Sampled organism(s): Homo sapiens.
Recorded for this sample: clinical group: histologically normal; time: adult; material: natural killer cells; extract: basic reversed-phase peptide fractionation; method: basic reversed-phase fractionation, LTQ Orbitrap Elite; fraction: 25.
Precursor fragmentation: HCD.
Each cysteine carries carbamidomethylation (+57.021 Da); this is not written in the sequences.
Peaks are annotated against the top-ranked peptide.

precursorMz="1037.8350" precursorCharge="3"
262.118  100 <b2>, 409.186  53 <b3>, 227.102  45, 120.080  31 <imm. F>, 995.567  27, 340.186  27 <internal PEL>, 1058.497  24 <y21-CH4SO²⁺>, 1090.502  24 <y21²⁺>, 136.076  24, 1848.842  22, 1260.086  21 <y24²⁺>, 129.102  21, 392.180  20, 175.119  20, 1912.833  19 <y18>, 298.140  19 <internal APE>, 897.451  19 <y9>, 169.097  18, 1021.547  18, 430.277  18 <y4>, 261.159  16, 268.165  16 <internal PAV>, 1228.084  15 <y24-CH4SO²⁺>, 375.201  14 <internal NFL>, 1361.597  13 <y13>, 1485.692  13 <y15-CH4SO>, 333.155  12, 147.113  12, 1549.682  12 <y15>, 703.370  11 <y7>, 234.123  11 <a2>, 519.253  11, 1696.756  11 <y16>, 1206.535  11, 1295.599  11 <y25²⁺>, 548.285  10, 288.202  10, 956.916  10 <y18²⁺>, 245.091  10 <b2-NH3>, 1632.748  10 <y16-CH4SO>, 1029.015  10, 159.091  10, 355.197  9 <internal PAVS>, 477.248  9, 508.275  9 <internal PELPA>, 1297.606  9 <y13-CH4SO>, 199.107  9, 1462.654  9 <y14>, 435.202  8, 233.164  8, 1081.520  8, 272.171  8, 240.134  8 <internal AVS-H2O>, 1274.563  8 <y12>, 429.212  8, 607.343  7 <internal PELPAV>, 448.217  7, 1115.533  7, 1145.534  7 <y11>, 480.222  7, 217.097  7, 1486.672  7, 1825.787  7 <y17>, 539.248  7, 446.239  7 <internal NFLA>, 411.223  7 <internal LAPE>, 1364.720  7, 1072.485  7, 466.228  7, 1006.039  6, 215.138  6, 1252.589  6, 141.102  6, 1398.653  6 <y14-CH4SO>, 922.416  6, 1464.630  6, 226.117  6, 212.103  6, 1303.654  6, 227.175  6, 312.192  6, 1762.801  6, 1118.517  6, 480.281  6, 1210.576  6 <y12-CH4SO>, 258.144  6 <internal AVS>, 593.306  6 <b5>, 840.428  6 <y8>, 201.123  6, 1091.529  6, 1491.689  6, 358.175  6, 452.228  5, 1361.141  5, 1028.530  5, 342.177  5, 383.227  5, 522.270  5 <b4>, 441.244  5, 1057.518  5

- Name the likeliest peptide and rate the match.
  FNFLAPELPAVSEFSTSETM[+15.9949]GHSADRLAA (near certain)

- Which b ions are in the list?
  b2, b3, b4 and b5.

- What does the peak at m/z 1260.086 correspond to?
  The peak at m/z 1260.086 comes from y24²⁺, that is, the last 24 residues (PELPAVSEFSTSETMGHSADRLAA), charge 2+.

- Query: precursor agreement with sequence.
  Computed m/z 1037.8291, giving +5.7 ppm error.